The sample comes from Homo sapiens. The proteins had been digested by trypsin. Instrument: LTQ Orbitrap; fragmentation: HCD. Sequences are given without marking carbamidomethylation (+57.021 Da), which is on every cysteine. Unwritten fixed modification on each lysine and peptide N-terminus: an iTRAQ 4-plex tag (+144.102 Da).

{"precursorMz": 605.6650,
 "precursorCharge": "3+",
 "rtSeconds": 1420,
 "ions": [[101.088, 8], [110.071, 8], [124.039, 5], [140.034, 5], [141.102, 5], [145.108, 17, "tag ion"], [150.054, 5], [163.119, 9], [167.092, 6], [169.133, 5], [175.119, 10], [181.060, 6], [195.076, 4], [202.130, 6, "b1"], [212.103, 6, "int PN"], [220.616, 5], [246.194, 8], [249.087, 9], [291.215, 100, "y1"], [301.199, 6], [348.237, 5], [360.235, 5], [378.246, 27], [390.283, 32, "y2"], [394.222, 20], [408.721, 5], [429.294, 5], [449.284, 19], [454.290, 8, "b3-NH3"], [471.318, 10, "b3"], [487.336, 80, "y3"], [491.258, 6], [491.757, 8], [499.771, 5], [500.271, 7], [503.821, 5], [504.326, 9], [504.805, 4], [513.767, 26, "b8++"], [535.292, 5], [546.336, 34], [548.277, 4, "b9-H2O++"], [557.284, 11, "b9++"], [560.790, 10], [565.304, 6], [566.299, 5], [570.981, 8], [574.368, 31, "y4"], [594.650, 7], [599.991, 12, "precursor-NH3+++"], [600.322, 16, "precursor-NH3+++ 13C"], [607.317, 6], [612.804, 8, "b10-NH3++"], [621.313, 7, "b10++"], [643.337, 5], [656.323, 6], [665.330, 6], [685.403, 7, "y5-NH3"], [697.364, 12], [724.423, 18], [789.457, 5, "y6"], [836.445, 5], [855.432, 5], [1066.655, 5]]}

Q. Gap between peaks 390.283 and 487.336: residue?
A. The gap is 97.053, which matches proline (P), residue mass 97.053.

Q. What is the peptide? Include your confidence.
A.
1) GLRPSCPNSQSPVK: very high, 99%

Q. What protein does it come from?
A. von Willebrand factor (VWF, P04275), residues 1922 to 1935.